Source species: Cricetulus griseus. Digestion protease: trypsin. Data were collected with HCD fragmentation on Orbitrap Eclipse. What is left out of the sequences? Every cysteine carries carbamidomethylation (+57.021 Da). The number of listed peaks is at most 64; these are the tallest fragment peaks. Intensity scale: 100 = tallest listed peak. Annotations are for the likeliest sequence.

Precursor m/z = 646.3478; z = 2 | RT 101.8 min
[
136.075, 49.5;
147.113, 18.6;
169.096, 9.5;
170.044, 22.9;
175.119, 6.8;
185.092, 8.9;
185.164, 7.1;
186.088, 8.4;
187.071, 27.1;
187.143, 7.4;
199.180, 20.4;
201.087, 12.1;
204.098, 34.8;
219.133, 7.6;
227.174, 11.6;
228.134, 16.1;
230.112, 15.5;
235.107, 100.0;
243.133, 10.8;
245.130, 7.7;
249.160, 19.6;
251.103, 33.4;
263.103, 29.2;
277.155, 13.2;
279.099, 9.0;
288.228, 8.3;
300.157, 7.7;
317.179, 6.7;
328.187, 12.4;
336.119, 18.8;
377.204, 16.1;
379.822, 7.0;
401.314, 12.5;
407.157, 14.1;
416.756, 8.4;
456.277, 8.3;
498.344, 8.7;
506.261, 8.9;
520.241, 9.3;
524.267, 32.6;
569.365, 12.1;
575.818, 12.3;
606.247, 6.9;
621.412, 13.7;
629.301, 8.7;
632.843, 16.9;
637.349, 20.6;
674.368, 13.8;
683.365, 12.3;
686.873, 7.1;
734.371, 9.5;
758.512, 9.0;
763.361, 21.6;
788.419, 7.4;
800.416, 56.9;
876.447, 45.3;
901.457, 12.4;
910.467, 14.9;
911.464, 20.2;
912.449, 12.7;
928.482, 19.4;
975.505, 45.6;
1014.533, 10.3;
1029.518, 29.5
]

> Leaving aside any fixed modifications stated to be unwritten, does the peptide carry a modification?
None.

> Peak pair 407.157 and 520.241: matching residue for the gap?
Measured gap 113.084 versus residue mass 113.084: a match to leucine or isoleucine (L/I).

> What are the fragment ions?
136.075 Imm-Y | 186.088 y2-H2O+ | 187.071 y2-NH3+ | 204.098 y2+ | 251.103 a2+ | 279.099 b2+ | 300.157 y3-NH3+ | 317.179 y3+ | 328.187 int(DIV) | 336.119 b3+ | 407.157 b4+ | 520.241 b5+ | 637.349 precursor-H2O++ | 763.361 b7+ | 876.447 b8+ | 975.505 b9+

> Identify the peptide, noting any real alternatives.
DYGALKDIVINA, firm, 99%

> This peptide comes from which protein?
Aminoacyl tRNA synthase complex-interacting multifunctional protein 2 (AIMP2, Q9WVM7), residues 115 to 126.

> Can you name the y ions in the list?
y2 and y3.